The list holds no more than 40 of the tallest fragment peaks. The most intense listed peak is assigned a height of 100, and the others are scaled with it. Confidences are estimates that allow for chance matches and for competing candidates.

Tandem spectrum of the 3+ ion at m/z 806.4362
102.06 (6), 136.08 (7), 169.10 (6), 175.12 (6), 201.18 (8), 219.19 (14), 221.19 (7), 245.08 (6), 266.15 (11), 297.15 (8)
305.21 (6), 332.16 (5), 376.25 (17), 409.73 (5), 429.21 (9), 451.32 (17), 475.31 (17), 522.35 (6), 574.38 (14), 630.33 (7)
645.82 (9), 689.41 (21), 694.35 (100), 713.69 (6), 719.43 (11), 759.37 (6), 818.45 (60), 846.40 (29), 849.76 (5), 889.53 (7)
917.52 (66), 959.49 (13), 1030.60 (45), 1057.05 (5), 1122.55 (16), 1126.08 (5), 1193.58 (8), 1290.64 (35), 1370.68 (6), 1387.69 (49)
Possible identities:
1. (+304.21)-AVVDEVLPPAYLSEQNNVR (confidence 99%)
Modified residues: an iTRAQ 8-plex tag on the N-terminus | Explained intensity: 86% | Cleavages seen: 15 of 18 | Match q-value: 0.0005 | Protein: MI domain-containing protein (PHATRDRAFT_50049, B7GCR5) | Taxon: Phaeodactylum tricornutum | Observed mass: 2416.287 Da | Stretches of unproven order: Q15-V18
Peak assignments:
102.06: E immonium
136.08: Y immonium
169.10: internal PA
175.12: y1
245.08: internal DE
266.15: internal PPA
305.21: whole tag
332.16: internal PAY
376.25: b1
429.21: internal PPAY
475.31: b2
574.38: b3
630.33: y5
645.82: y11++
689.41: b4
694.35: y12++
759.37: y6
818.45: b5
846.40: y7
889.53: a6
917.52: b6
959.49: y8
1030.60: b7
1122.55: y9
1193.58: y10
1290.64: y11
1370.68: y12-NH3
1387.69: y12

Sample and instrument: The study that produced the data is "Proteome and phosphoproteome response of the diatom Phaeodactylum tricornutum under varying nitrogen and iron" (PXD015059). In terms of species, the sample is from Phaeodactylum tricornutum. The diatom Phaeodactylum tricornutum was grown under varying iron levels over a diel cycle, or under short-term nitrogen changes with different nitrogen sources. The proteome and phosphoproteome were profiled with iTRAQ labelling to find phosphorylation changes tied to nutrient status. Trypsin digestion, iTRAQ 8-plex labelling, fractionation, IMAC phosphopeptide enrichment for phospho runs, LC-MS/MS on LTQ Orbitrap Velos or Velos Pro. Sample details: material: cells. Proteins were cut into peptides with trypsin. The instrument in this experiment was LTQ Orbitrap Velos.